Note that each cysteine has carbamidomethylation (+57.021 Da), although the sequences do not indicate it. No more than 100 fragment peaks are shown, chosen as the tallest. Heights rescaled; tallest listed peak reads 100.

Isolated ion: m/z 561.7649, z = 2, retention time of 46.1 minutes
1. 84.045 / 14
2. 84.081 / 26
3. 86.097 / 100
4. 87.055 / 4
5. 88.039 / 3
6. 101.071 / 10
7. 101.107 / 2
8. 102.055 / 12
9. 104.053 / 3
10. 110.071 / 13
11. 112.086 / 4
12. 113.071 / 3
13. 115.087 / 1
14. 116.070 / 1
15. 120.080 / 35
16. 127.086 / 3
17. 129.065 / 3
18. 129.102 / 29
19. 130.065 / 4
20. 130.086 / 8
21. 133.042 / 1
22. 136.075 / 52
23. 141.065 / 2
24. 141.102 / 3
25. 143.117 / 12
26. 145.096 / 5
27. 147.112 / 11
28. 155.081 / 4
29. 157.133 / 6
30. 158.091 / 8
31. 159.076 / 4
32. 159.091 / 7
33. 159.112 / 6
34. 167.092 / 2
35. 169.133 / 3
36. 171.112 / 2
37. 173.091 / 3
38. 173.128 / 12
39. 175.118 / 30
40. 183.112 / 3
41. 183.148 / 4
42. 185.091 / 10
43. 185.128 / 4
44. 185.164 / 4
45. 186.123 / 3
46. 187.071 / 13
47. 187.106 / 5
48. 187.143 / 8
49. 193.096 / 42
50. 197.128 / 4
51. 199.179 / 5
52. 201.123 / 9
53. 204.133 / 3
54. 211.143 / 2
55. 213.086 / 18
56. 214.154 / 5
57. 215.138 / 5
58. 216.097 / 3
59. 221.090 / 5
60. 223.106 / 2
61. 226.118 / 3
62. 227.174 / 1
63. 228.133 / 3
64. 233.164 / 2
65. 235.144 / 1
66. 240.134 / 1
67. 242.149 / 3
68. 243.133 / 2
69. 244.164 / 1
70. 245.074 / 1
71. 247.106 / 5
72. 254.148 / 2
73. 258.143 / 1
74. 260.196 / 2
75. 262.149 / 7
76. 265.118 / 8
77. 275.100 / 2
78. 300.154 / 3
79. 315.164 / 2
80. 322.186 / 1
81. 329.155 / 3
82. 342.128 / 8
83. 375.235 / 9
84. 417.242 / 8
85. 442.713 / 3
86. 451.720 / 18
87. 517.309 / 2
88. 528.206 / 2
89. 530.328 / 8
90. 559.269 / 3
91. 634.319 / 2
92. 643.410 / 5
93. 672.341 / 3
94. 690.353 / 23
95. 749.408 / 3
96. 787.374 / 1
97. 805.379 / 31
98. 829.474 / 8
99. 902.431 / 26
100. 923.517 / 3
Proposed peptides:
- GYPDEWLSR	confident
Mods: none; Elemental formula: C51H71N13O16; Monoisotopic mass: 1121.5142 Da; Matched intensity: 55%; Observed mass: 1121.515 Da; Residues the ladder does not order: G1-Y2, E5-W6
Explained peaks: immonium L/I 86.10 | immonium Y 136.08 | a2 193.10 | y6 805.38 | y1 175.12 | y7 902.43 | y5 690.35 | y7²⁺ 451.72 | int PD 213.09 | immonium E-H2O 84.05 | immonium E 102.06 | int LS-CO 173.13 | int PD-CO 185.09 | int LS 201.12 | y3 375.24 | int PDE 342.13 | y1-NH3 158.09 | immonium W 159.09 | y2 262.15 | b2 221.09 | immonium R-NH3 112.09 | y5-H2O 672.34 | immonium D 88.04 | y7-H2O²⁺ 442.71 | int LS-H2O 183.11 | int PDEW 528.21 | int DE 245.07 | y6-H2O 787.37

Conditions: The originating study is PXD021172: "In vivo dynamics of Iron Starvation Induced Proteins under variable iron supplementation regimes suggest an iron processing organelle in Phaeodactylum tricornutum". Organism(s): Phaeodactylum tricornutum. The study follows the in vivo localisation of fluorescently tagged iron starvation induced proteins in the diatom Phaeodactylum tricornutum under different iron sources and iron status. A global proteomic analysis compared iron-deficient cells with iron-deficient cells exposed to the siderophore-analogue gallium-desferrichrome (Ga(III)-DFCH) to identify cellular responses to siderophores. Sample details: material: cells. The digesting enzyme was trypsin. The mass spectrometer used for acquisition was Q Exactive Plus.